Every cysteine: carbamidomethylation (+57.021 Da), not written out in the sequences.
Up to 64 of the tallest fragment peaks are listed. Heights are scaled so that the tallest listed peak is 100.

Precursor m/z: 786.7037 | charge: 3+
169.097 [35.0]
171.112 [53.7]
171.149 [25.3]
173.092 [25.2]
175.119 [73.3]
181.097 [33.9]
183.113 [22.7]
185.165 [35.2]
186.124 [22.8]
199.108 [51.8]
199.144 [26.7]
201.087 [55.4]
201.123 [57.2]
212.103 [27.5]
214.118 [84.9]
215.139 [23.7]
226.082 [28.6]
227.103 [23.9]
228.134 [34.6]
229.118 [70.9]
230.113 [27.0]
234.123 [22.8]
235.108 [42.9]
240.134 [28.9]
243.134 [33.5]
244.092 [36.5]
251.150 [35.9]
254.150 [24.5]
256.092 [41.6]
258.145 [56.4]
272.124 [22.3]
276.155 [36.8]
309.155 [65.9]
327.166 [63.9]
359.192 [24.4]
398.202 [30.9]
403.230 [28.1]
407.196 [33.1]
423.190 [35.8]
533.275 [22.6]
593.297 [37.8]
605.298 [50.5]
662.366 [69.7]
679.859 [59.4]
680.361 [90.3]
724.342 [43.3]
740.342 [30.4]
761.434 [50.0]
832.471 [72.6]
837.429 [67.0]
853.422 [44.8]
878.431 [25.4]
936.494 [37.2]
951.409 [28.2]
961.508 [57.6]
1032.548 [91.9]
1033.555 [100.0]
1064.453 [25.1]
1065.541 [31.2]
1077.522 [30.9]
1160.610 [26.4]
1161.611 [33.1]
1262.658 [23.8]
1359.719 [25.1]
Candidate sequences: {"AMELHAALVEAAAENDEGLM[Oxidation]EK": 0.90}
PTMs: oxidation on M20
Molecular formula: C98H160N26O37S2
Calculated mass: 2357.0879 Da
Intensity explained: 16%
Residues the ladder does not order: A1-A7, A11-E14, N15-E17, G18-L19, E21-K22
Fragment assignments:
169.097 [35.0] (none)
171.112 [53.7] (none)
171.149 [25.3] (none)
173.092 [25.2] (none)
175.119 [73.3] (none)
181.097 [33.9] (none)
183.113 [22.7] (none)
185.165 [35.2] (none)
186.124 [22.8] (none)
199.108 [51.8] (none)
199.144 [26.7] (none)
201.087 [55.4] (none)
201.123 [57.2] (none)
212.103 [27.5] (none)
214.118 [84.9] (none)
215.139 [23.7] (none)
226.082 [28.6] (none)
227.103 [23.9] (none)
228.134 [34.6] (none)
229.118 [70.9] (none)
230.113 [27.0] (none)
234.123 [22.8] (none)
235.108 [42.9] (none)
240.134 [28.9] (none)
243.134 [33.5] (none)
244.092 [36.5] (none)
251.150 [35.9] (none)
254.150 [24.5] (none)
256.092 [41.6] (none)
258.145 [56.4] (y2-H2O)
272.124 [22.3] (none)
276.155 [36.8] (y2)
309.155 [65.9] (none)
327.166 [63.9] (none)
359.192 [24.4] (y3-CH4SO)
398.202 [30.9] (none)
403.230 [28.1] (none)
407.196 [33.1] (none)
423.190 [35.8] (y3)
533.275 [22.6] (b10 2+)
593.297 [37.8] (y5)
605.298 [50.5] (none)
662.366 [69.7] (none)
679.859 [59.4] (none)
680.361 [90.3] (none)
724.342 [43.3] (b7)
740.342 [30.4] (none)
761.434 [50.0] (none)
832.471 [72.6] (none)
837.429 [67.0] (b8)
853.422 [44.8] (none)
878.431 [25.4] (none)
936.494 [37.2] (b9)
951.409 [28.2] (y8)
961.508 [57.6] (none)
1032.548 [91.9] (none)
1033.555 [100.0] (none)
1064.453 [25.1] (none)
1065.541 [31.2] (b10)
1077.522 [30.9] (none)
1160.610 [26.4] (none)
1161.611 [33.1] (none)
1262.658 [23.8] (none)
1359.719 [25.1] (none)

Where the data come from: Protease for the digest: trypsin. Spectra were acquired by HCD fragmentation; the instrument was Q Exactive.